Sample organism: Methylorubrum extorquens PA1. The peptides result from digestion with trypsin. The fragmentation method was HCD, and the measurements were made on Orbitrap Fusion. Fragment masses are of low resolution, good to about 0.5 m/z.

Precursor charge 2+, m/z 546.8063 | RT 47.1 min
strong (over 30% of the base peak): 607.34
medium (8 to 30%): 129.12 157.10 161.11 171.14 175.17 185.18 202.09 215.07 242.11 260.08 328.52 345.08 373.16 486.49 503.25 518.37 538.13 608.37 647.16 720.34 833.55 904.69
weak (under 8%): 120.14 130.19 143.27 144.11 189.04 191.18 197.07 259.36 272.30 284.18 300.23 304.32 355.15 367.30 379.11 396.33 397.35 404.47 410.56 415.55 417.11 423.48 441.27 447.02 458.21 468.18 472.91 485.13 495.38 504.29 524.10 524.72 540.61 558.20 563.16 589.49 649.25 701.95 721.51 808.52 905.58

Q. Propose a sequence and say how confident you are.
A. TSALLPTYAR, 0.99

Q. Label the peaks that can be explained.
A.
157.10	y1-H2O
161.11	a2
171.14	b2-H2O
175.17	y1
189.04	b2
242.11	b3-H2O
260.08	b3
355.15	b4-H2O
373.16	b4
486.49	b5
538.13	precursor-H2O^2
589.49	y5-H2O
607.34	y5
608.37	y5+i
720.34	y6
721.51	y6+i
833.55	y7
904.69	y8
905.58	y8+i

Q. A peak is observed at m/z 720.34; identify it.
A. Peak at m/z 720.34, assigned y6: the last 6 residues (LPTYAR), charge 1+.